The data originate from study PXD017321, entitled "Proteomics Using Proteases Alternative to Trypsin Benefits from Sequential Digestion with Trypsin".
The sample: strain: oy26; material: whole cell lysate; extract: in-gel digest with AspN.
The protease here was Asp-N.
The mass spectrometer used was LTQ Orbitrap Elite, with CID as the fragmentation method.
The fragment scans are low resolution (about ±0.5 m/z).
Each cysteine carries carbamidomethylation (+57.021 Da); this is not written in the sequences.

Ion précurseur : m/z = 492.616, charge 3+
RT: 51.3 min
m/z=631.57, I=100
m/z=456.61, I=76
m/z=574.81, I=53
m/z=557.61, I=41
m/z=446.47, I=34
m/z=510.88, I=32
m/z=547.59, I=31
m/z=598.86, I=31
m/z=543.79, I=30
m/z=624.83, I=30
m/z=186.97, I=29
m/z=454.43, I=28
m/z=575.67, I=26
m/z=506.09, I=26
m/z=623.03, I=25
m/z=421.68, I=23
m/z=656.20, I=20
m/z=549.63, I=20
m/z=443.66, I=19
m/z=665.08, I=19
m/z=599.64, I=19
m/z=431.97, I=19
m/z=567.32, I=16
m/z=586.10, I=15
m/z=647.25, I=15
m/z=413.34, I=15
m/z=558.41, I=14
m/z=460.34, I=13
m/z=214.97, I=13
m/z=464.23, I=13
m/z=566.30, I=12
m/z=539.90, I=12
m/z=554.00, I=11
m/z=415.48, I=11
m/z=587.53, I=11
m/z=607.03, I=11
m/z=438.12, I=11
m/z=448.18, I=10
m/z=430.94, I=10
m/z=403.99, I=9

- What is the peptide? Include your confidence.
  DVIKTRIQNKNF
Assignment confidence: 0.99

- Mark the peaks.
  y7++ = 460.34 | y8++ = 510.88 | y9++ = 574.81 | y10++ = 631.57 | b2+ = 214.97 | b10++ = 598.86 | b11++ = 656.20

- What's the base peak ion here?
  m/z 631.57 corresponds to y10++, i.e. the last 10 residues (IKTRIQNKNF), charge 2+.